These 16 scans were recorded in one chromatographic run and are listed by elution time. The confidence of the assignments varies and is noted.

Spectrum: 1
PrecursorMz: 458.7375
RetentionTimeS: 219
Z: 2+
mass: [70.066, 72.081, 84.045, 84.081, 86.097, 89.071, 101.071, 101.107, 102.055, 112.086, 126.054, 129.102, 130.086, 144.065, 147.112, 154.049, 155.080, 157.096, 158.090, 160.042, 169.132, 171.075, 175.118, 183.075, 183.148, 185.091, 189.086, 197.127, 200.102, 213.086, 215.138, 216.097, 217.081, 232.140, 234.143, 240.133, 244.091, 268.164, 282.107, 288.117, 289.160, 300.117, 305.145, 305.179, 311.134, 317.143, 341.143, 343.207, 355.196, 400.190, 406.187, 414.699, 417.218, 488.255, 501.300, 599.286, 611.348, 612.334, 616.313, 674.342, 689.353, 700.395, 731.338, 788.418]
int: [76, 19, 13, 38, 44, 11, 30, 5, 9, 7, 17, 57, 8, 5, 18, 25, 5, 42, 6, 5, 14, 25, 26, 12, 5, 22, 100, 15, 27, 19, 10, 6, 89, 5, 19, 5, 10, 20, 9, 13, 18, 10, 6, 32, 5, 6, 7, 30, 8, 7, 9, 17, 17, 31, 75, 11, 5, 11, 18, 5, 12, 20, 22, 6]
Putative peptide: SEAQPVASK (0.95)
Peak labels: 70.066 = immonium P; 72.081 = immonium V; 84.045 = immonium E-H2O; 84.081 = immonium K-NH3; 101.071 = immonium Q; 101.107 = immonium K; 102.055 = immonium E; 129.102 = y1-H2O; 130.086 = y1-NH3; 147.112 = y1; 189.086 = a2; 217.081 = b2; 234.143 = y2; 268.164 = int(PVA); 288.117 = b3; 305.179 = y3; 355.196 = int(PVAS); 501.300 = y5; 611.348 = y6-H2O; 612.334 = y6-NH3; 700.395 = y7

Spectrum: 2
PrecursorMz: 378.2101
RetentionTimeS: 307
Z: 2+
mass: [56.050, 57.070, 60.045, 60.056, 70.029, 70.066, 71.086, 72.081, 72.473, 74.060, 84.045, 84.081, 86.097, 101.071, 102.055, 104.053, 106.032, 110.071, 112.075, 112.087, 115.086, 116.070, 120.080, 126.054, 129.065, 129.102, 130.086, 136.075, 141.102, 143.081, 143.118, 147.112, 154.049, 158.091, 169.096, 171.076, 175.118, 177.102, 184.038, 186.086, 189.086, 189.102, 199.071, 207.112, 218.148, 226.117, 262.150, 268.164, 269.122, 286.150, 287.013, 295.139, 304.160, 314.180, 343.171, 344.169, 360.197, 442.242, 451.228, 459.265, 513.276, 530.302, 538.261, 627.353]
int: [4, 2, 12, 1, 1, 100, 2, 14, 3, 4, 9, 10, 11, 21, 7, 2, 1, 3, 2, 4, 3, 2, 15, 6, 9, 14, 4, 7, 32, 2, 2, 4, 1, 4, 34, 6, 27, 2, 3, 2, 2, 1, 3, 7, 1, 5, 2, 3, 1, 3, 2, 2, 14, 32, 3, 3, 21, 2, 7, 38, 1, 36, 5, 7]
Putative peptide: GAPAVGQR (0.99)
Peak labels: 70.066 = immonium P; 72.081 = immonium V; 84.045 = immonium Q-NH3; 101.071 = a2; 112.087 = immonium R-NH3; 129.065 = b2; 141.102 = int(AP-CO); 158.091 = y1-NH3; 169.096 = int(AP); 175.118 = y1; 186.086 = int(GQ); 226.117 = b3; 268.164 = int(PAV); 286.150 = y2-NH3; 314.180 = y6++; 343.171 = y3-NH3; 360.197 = y3; 442.242 = y4-NH3; 459.265 = y4; 513.276 = y5-NH3; 530.302 = y5; 627.353 = y6

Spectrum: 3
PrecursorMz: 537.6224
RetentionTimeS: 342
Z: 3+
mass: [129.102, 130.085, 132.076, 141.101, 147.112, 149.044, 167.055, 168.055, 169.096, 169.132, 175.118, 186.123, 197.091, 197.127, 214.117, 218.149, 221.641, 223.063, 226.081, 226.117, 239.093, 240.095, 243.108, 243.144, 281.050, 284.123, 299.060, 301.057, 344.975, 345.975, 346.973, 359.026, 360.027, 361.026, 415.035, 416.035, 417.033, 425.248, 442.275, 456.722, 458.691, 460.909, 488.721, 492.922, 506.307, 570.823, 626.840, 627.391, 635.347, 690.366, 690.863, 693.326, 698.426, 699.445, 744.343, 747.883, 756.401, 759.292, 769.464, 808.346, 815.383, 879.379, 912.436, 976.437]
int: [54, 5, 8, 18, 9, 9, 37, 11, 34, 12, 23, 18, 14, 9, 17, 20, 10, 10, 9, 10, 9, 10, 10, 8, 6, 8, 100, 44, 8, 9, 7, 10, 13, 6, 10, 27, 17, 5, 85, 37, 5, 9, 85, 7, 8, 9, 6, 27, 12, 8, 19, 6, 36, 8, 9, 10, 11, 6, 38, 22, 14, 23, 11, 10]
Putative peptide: VNQEENKAAGKPAVR (0.99)
Peak labels: 175.118 = y1; 186.123 = a2; 197.091 = b2-NH3; 214.117 = b2; 221.641 = y4++; 425.248 = y4-NH3; 442.275 = y4; 506.307 = y10++; 570.823 = y11++; 627.391 = y6; 635.347 = y12++; 690.366 = y13-H2O++; 690.863 = y13-NH3++; 698.426 = y7; 747.883 = y14-NH3++; 756.401 = y14++; 769.464 = y8

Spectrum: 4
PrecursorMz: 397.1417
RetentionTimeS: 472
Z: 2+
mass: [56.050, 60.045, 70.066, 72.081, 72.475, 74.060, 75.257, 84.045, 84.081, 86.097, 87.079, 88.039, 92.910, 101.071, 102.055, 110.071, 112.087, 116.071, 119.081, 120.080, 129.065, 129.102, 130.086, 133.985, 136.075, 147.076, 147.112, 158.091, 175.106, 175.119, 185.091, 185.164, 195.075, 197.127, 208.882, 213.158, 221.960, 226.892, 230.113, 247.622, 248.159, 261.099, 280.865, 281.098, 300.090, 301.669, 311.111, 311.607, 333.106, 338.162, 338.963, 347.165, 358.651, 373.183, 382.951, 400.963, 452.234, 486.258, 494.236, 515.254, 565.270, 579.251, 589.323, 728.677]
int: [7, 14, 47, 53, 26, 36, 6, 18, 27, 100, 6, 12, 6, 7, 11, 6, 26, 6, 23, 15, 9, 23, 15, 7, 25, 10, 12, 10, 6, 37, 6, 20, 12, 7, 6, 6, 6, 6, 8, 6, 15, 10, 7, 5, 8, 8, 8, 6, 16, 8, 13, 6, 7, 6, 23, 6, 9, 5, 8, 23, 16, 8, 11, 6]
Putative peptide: no peptide assigned

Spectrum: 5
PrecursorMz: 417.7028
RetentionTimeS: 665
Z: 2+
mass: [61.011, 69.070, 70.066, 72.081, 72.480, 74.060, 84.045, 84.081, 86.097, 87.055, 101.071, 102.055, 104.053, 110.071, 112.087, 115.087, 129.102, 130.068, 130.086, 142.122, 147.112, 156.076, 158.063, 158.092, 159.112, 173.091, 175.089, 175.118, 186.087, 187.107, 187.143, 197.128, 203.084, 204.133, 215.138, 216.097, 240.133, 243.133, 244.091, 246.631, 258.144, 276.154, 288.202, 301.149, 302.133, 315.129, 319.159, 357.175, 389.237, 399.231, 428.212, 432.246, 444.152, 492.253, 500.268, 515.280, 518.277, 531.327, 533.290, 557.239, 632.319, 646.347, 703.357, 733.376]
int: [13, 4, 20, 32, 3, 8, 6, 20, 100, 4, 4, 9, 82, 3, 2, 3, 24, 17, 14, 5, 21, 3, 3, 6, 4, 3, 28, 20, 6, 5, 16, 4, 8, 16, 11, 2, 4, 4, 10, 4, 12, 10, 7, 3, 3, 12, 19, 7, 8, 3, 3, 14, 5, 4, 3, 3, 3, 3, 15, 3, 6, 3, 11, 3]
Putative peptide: MANELEK (0.98)
Peak labels: 84.045 = immonium E-H2O; 84.081 = immonium K-NH3; 86.097 = immonium L/I; 87.055 = immonium N; 102.055 = immonium E; 104.053 = immonium M; 129.102 = y1-H2O; 130.086 = y1-NH3; 147.112 = y1; 158.092 = int(AN-CO); 175.089 = a2; 186.087 = int(AN); 203.084 = b2; 215.138 = int(EL-CO); 216.097 = int(NE-CO); 243.133 = int(EL); 244.091 = int(NE); 258.144 = y2-H2O; 276.154 = y2; 315.129 = int(ANE); 357.175 = int(NEL); 389.237 = y3; 428.212 = int(ANEL); 500.268 = y4-H2O; 518.277 = y4; 632.319 = y5; 703.357 = y6

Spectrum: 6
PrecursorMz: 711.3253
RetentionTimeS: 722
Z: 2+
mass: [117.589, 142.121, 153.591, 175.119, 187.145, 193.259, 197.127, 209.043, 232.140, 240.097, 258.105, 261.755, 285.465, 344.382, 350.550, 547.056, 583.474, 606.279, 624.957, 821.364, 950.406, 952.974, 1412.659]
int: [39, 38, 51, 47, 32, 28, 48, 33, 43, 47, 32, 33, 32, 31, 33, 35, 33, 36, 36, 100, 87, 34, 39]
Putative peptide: LTEQESQSSEAGR (0.90)
Peak labels: 175.119 = y1; 187.145 = a2; 197.127 = b2-H2O; 232.140 = y2; 240.097 = int(EQ-H2O); 258.105 = int(EQ); 606.279 = y6; 821.364 = y8; 950.406 = y9

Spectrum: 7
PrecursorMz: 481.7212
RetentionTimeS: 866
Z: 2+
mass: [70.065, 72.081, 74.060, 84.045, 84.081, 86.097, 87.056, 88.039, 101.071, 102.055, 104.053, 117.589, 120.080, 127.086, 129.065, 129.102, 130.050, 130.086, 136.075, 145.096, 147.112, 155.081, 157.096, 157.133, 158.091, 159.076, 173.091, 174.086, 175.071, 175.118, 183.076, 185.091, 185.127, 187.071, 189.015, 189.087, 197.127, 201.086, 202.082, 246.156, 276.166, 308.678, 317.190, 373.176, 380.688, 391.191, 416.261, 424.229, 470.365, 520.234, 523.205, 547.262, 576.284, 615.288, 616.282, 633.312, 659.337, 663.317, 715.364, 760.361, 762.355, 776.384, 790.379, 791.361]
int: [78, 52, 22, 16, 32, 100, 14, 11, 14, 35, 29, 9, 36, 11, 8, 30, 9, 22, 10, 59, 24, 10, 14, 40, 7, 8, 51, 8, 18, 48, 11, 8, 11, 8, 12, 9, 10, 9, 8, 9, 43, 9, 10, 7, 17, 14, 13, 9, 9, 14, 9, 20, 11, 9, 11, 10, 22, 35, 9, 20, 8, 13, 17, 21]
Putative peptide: EAELEDTR (0.90)
Peak labels: 74.060 = immonium T; 84.045 = immonium E-H2O; 86.097 = immonium L/I; 88.039 = immonium D; 102.055 = a1; 158.091 = y1-NH3; 173.091 = a2; 175.118 = y1; 183.076 = b2-H2O; 201.086 = b2; 276.166 = y2; 373.176 = y3-H2O; 391.191 = y3; 520.234 = y4; 633.312 = y5; 762.355 = y6

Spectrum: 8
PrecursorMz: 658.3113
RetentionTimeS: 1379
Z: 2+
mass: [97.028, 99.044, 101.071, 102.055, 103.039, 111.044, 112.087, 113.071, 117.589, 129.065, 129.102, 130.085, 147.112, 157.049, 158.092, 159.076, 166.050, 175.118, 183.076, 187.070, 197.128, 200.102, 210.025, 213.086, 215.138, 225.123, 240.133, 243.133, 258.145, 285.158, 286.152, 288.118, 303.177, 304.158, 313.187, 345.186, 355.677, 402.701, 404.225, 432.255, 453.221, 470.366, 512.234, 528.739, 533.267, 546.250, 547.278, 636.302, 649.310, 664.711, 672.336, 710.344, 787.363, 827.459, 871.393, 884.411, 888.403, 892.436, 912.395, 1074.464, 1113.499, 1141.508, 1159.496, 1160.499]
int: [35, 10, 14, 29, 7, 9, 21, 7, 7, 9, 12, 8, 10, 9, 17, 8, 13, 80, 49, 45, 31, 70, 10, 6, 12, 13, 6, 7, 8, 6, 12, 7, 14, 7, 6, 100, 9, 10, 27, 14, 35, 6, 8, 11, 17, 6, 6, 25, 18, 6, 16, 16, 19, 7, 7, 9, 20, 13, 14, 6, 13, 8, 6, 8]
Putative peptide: (-17.03)-QIGETDRETQR (0.99)
Peak labels: 101.071 = immonium Q; 102.055 = immonium E; 112.087 = immonium R-NH3; 158.092 = y1-NH3; 159.076 = int(GE-CO); 175.118 = y1; 187.070 = int(GE); 197.128 = a2; 225.123 = b2; 286.152 = y2-NH3; 288.118 = int(GET); 303.177 = y2; 345.186 = y5++; 402.701 = y6++; 404.225 = y3; 453.221 = y7++; 512.234 = b5; 533.267 = y4; 546.250 = y9++; 649.310 = precursor-H2O++; 672.336 = y5-NH3; 787.363 = y6-NH3; 884.411 = a8; 888.403 = y7-NH3; 912.395 = b8; 1074.464 = y9-NH3; 1141.508 = b10

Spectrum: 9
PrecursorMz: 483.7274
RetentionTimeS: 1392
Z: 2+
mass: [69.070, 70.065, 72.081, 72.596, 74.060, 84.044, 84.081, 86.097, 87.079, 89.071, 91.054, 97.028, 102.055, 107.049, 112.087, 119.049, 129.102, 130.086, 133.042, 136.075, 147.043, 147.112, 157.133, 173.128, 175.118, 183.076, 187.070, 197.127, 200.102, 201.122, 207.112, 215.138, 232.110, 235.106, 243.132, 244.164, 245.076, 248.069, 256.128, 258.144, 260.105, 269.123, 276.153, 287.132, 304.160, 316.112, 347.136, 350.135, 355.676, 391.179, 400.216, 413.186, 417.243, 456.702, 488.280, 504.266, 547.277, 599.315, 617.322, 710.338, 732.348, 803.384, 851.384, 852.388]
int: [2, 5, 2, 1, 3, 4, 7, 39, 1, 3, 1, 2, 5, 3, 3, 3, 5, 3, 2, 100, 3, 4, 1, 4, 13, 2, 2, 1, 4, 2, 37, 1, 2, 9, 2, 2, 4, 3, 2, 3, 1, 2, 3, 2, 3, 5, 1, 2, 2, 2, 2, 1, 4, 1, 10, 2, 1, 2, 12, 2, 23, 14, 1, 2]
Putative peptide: YADEALER (0.99)
Peak labels: 84.044 = immonium E-H2O; 86.097 = immonium L/I; 102.055 = immonium E; 112.087 = immonium R-NH3; 136.075 = immonium Y; 175.118 = y1; 187.070 = int(AD); 207.112 = a2; 215.138 = int(LE-CO); 235.106 = b2; 243.132 = int(LE); 245.076 = int(DE); 287.132 = y2-NH3; 304.160 = y2; 316.112 = int(ADE); 350.135 = b3; 400.216 = y3-NH3; 417.243 = y3; 488.280 = y4; 599.315 = y5-H2O; 617.322 = y5; 732.348 = y6; 803.384 = y7

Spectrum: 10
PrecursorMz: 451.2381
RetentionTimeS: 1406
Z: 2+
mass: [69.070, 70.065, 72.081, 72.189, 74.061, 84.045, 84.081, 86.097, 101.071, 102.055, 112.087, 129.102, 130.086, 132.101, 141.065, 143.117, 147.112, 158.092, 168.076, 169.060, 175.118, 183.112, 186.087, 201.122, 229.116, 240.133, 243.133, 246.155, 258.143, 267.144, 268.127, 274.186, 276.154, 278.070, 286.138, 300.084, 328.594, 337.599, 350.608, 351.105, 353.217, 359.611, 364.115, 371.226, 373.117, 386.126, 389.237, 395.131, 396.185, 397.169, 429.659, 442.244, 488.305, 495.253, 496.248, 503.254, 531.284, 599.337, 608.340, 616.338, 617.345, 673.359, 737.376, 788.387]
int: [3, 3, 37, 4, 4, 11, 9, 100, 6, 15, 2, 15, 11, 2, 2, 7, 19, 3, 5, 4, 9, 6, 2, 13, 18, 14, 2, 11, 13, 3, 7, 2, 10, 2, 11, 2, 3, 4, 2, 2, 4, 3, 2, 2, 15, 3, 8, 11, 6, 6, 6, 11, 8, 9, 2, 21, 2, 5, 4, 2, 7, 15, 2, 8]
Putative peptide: IDGIGAEAR (0.99)
Peak labels: 84.045 = immonium E-H2O; 86.097 = immonium L/I; 102.055 = immonium E; 112.087 = immonium R-NH3; 158.092 = y1-NH3; 175.118 = y1; 201.122 = a2; 229.116 = b2; 246.155 = y2; 258.143 = a3; 268.127 = b3-H2O; 286.138 = b3; 503.254 = y5; 616.338 = y6; 673.359 = y7; 788.387 = y8

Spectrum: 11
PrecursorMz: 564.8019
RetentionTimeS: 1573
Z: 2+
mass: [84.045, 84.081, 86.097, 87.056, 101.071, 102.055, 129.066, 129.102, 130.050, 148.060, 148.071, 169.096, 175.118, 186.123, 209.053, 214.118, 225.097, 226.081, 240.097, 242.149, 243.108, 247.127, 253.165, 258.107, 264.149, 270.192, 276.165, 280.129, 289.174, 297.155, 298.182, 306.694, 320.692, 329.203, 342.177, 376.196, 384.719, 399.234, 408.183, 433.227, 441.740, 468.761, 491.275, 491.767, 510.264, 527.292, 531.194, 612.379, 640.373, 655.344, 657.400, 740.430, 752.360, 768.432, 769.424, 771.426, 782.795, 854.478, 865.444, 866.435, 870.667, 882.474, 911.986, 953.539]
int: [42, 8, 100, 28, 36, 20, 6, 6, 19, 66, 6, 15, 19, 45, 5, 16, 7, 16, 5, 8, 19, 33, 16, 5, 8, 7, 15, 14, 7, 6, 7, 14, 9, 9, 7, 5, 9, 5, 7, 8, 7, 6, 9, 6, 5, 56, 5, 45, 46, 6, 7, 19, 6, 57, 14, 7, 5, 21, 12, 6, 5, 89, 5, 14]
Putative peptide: IREQIQNVE (0.99)
Peak labels: 84.045 = immonium E-H2O; 86.097 = immonium L/I; 87.056 = immonium N; 101.071 = immonium Q; 102.055 = immonium E; 130.050 = y1-H2O; 148.060 = y1; 186.123 = int(NV-CO); 214.118 = int(NV); 240.097 = int(EQ-H2O); 242.149 = int(QI); 243.108 = int(QN); 247.127 = y2; 253.165 = b2-NH3; 258.107 = int(EQ); 264.149 = b4++; 270.192 = b2; 320.692 = b5++; 342.177 = int(QNV); 384.719 = b6++; 399.234 = b3; 433.227 = b7-NH3++; 441.740 = b7++; 491.275 = b8++; 510.264 = b4-NH3; 527.292 = b4; 612.379 = a5; 640.373 = b5; 768.432 = b6; 854.478 = a7; 865.444 = b7-NH3; 882.474 = b7

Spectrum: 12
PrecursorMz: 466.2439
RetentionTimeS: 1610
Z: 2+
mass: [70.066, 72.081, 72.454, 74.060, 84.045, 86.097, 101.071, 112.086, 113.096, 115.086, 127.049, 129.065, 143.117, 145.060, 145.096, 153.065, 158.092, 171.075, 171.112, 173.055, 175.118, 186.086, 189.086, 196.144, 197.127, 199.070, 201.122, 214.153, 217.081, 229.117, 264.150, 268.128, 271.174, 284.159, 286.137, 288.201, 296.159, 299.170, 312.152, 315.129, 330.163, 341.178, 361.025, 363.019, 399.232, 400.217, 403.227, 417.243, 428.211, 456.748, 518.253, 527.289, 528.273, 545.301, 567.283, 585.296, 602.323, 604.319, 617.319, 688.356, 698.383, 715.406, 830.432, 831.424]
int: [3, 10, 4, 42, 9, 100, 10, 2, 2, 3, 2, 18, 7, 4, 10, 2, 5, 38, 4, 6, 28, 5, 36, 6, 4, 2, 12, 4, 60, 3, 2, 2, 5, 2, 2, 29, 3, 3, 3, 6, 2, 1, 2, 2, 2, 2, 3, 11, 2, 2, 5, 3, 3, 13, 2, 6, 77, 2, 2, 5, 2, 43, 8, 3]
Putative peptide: TDLGQEIR (0.99)
Peak labels: 74.060 = a1; 84.045 = immonium E-H2O; 86.097 = immonium L/I; 101.071 = immonium Q; 112.086 = immonium R-NH3; 143.117 = int(LG-CO); 158.092 = y1-NH3; 171.112 = int(LG); 175.118 = y1; 186.086 = int(GQ); 189.086 = a2; 199.070 = b2-H2O; 201.122 = int(DL-CO); 217.081 = b2; 229.117 = int(DL); 264.150 = y4-H2O++; 271.174 = y2-NH3; 286.137 = int(DLG); 288.201 = y2; 299.170 = int(LGQ); 312.152 = b3-H2O; 315.129 = int(GQE); 330.163 = b3; 399.232 = y3-H2O; 400.217 = y3-NH3; 417.243 = y3; 428.211 = int(LGQE); 527.289 = y4-H2O; 528.273 = y4-NH3; 545.301 = y4; 585.296 = y5-NH3; 602.323 = y5; 698.383 = y6-NH3; 715.406 = y6; 830.432 = y7

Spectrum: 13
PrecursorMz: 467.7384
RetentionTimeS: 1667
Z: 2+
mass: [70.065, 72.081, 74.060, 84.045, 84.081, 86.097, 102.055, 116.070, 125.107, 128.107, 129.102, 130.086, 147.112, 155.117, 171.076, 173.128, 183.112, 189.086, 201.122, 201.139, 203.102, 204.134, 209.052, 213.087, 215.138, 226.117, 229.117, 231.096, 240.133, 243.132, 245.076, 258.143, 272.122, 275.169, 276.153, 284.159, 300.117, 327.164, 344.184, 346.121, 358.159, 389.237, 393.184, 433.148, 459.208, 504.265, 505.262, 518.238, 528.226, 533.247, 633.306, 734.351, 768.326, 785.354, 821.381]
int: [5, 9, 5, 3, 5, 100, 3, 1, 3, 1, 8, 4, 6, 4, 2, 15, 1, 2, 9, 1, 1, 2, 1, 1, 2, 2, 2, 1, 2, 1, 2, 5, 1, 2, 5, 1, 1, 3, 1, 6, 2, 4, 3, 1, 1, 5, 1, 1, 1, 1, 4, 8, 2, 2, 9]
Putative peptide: LSTEDLEK (0.99)
Peak labels: 74.060 = immonium T; 84.045 = immonium E-H2O; 84.081 = immonium K-NH3; 86.097 = immonium L/I; 102.055 = immonium E; 129.102 = y1-H2O; 130.086 = y1-NH3; 147.112 = y1; 171.076 = int(ST-H2O); 173.128 = a2; 183.112 = b2-H2O; 189.086 = int(ST); 201.122 = b2; 203.102 = int(TE-CO); 213.087 = int(TE-H2O); 215.138 = int(LE-CO); 229.117 = int(DL); 231.096 = int(TE); 243.132 = int(LE); 245.076 = int(ED); 258.143 = y2-H2O; 276.153 = y2; 284.159 = b3-H2O; 346.121 = int(TED); 358.159 = int(EDL); 389.237 = y3; 459.208 = int(TEDL); 504.265 = y4; 528.226 = b5-H2O; 633.306 = y5; 734.351 = y6; 821.381 = y7

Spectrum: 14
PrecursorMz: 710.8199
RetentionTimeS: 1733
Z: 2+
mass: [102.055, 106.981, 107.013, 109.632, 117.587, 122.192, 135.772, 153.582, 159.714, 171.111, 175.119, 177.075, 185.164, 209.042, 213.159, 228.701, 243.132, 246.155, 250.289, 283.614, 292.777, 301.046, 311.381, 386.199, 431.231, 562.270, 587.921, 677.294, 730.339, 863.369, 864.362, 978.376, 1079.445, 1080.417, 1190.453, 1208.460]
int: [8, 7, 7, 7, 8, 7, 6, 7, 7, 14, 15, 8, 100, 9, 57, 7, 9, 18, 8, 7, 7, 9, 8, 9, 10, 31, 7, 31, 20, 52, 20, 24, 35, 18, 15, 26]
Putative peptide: VLETDGEDMQQR (0.99)
Peak labels: 102.055 = immonium E; 175.119 = y1; 185.164 = a2; 213.159 = b2; 243.132 = int(LE); 431.231 = y3; 562.270 = y4; 677.294 = y5; 863.369 = y7; 978.376 = y8; 1079.445 = y9; 1190.453 = y10-H2O; 1208.460 = y10

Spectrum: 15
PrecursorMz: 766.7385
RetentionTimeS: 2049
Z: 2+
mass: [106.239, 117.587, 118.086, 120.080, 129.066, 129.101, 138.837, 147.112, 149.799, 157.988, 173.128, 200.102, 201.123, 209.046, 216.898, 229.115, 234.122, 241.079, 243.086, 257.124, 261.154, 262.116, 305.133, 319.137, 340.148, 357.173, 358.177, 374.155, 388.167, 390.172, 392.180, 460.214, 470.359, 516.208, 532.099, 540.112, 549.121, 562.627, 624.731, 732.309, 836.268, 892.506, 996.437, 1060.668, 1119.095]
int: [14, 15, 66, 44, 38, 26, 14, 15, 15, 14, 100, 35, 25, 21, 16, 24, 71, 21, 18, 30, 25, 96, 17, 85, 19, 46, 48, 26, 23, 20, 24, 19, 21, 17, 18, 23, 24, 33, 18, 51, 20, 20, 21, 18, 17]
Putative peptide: none found

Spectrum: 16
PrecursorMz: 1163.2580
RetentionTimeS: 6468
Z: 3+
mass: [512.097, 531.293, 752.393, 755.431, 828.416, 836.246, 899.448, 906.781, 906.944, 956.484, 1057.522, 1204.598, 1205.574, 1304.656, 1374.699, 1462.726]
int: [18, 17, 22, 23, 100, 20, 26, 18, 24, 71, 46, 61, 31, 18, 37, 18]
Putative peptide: DGVSLLGIGDMGIGNTTAASALVAVFTGAPAEEVAGR (0.60)
Peak labels: 531.293 = y5; 755.431 = b8; 828.416 = y8; 899.448 = y9; 956.484 = y10; 1057.522 = y11; 1204.598 = y12; 1374.699 = y14

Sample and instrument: Sample source (organism): Nitrospira moscoviensis. Experimental condition: run type: fraction series; strain: M-1; genome: NZ_CP011801.1; material: cells; medium: NOB mineral salts medium with nitrite; setting: membrane bioreactor, steady state; extract: soluble protein fraction, high pH reversed-phase fractionated; fraction: high pH fraction 1. Protease for the digest: trypsin. The instrument in this experiment was Q Exactive.